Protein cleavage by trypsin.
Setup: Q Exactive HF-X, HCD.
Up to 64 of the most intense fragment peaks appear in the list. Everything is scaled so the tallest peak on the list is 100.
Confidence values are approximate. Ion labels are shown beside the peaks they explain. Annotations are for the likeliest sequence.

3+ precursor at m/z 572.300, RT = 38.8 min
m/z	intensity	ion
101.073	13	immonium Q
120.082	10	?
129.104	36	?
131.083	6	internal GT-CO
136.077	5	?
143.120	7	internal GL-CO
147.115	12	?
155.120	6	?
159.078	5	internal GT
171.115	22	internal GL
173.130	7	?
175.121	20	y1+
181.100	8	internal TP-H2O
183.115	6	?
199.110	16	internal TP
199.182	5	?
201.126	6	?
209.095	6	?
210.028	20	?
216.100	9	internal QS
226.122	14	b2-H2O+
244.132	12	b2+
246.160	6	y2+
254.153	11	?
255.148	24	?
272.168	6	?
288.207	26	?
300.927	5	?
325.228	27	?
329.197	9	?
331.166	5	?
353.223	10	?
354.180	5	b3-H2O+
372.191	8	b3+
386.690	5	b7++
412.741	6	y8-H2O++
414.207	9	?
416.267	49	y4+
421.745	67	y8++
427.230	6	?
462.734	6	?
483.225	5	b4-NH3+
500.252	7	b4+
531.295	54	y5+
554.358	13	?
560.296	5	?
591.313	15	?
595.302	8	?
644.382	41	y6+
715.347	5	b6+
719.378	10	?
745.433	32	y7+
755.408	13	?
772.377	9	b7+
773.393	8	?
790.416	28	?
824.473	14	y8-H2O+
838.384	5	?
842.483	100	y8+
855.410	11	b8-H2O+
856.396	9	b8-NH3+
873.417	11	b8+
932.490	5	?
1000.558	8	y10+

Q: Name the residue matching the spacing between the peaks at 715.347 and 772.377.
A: A gap of 57.030 fits glycine (G), residue mass 57.021.

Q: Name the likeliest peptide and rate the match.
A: DKQQSQGTPTLDGLAR - 90%

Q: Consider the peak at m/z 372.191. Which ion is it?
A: The signal at m/z 372.191 corresponds to b3+, namely the first 3 residues (DKQ), charge 1+.

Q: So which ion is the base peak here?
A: For m/z 842.483, the assignment is y8+: the last 8 residues (PTLDGLAR), charge 1+.

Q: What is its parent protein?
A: ATP-dependent Clp protease ATP-binding subunit (KII88_06655, A0AB35FZZ1, Leuconostoc gelidum), residues 158 to 173.

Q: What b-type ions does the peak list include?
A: b2, b3, b4, b6, b7 and b8.